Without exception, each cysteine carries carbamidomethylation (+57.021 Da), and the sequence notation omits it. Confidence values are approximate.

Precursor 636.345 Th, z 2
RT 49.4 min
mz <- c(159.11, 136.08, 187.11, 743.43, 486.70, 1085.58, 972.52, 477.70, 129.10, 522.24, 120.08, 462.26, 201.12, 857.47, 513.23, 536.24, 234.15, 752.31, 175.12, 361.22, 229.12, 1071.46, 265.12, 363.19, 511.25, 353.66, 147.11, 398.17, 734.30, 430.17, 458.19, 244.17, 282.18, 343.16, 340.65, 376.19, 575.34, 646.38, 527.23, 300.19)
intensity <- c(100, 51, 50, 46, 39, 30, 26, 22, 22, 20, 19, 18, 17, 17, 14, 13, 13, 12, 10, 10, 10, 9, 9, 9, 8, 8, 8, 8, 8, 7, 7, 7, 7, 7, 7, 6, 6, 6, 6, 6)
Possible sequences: {"SVLDNPAIVESK": "99%"}
Chemical formula: C55H94N14O20 | Taxon: Dicentrarchus labrax | Measured neutral mass: 1270.675 Da
What each peak is: 159.11 (a2) | 187.11 (b2) | 743.43 (y7) | 1085.58 (y10) | 129.10 (y1-18) | 462.26 (y4) | 201.12 (int LD-28) | 857.47 (y8) | 234.15 (y2) | 229.12 (int LD) | 363.19 (y3) | 511.25 (b5-18) | 147.11 (y1) | 398.17 (int DNPA) | 282.18 (b3-18) | 343.16 (int LDN) | 575.34 (y5) | 646.38 (y6) | 300.19 (b3)

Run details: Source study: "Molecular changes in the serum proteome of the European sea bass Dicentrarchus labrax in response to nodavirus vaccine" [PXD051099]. In terms of species, the sample is from Dicentrarchus labrax. The sample: material: blood serum. The proteins had been digested by trypsin. The data come from Orbitrap Exploris 480.